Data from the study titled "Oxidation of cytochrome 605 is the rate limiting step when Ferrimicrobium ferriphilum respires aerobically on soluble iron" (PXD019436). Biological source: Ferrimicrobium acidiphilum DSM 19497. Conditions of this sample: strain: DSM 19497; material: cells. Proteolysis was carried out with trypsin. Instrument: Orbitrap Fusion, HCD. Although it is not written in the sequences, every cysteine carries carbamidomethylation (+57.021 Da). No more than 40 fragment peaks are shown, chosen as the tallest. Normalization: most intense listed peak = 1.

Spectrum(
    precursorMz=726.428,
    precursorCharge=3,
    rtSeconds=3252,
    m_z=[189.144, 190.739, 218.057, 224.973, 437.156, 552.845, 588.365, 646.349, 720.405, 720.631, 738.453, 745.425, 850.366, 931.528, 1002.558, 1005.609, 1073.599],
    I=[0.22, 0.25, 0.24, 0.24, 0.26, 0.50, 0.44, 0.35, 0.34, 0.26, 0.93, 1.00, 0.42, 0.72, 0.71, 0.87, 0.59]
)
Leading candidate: VILGQGAVPLGVAASVVEAWIK
Confidence in the match: highly likely, 90%
Matched intensity: 66% | Source protein: DUF885 domain-containing protein (FEAC_28530, A0A0D8FQJ5) | Position in protein: 544-565
Annotated peaks: 646.349 [y(5)], 720.405 [y(14)²⁺], 738.453 [b(8)], 745.425 [y(6)], 931.528 [y(8)], 1002.558 [y(9)], 1005.609 [b(11)], 1073.599 [y(10)]